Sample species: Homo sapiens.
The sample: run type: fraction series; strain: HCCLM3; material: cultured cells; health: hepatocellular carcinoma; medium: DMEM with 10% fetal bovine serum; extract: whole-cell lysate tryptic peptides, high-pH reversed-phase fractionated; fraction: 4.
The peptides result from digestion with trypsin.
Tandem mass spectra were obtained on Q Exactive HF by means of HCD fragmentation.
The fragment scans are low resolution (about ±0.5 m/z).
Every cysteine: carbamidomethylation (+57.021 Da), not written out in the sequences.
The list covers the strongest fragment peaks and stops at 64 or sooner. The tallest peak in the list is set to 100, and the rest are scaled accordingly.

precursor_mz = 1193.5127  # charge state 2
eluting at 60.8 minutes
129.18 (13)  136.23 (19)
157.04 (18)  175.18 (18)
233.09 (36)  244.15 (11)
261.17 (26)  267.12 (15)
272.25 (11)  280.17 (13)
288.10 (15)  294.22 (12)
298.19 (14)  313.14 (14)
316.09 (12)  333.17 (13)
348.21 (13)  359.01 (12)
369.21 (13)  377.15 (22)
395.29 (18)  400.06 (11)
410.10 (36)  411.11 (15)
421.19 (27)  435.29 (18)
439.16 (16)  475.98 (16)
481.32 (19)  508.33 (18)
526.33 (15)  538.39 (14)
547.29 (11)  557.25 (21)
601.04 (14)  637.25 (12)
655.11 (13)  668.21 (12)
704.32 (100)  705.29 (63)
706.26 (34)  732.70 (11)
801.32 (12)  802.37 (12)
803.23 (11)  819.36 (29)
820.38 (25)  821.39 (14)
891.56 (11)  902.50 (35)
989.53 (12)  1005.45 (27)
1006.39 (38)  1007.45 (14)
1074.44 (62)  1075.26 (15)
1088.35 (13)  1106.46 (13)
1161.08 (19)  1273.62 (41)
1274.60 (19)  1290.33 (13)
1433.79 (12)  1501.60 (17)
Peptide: DYCFSVIPNTN[Deamidated]GDICGHYPR 0.75
Precursor neutral mass: 2385.011 Da
Labelled peaks: 136.23 imm. Y; 157.04 y1-18; 175.18 y1; 261.17 b2-18; 272.25 y2; 421.19 b3-18; 435.29 y3; 439.16 b3; 655.11 b5-18; 902.50 y7; 1074.44 y9; 1075.26 y9 iso1; 1273.62 y11-17; 1274.60 y11-17 iso1; 1501.60 y13